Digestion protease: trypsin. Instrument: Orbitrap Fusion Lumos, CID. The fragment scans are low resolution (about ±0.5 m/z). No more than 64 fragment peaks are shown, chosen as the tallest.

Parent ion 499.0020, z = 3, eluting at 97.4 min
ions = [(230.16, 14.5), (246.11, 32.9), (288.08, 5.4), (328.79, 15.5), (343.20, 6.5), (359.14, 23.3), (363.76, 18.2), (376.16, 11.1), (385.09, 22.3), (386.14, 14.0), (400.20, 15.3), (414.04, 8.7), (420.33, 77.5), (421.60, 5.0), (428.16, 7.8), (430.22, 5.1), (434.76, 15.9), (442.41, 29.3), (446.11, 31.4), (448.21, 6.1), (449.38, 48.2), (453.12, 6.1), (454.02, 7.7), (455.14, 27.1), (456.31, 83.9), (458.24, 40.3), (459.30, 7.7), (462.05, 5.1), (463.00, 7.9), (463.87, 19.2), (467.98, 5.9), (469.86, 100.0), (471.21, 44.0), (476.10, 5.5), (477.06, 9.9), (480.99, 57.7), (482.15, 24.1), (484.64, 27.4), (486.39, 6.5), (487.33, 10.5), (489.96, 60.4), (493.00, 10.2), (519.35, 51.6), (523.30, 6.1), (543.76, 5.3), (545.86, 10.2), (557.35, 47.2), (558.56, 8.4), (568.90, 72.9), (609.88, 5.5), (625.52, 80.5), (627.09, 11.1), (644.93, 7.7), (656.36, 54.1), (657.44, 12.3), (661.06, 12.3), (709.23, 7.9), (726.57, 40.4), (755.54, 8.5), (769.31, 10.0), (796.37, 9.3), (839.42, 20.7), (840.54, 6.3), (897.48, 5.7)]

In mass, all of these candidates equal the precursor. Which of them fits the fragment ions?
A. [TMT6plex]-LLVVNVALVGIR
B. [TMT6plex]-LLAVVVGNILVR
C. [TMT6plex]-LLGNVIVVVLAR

Result: C, [TMT6plex]-LLGNVIVVVLAR. Matched b and y fragment ions: 7 for A, 4 for B and 14 for C.

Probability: 0.90
Runners-up: [TMT6plex]-LLGNVLVVVLAR 0.10
Marked peaks, assuming the first: y2 246.11, y3 359.14, y4 458.24, y5 557.35, y6 656.36, y6++ 328.79, y7++ 385.09, y8++ 434.76, b1 343.20, b2 456.31, b5 726.57, b6 839.42, b6++ 420.33, b7++ 469.86, b8++ 519.35, b9++ 568.90, b10++ 625.52, b11++ 661.06, p-H2O+++ 493.00, y4 isotope 459.30, y6 isotope 657.44, b6 isotope 840.54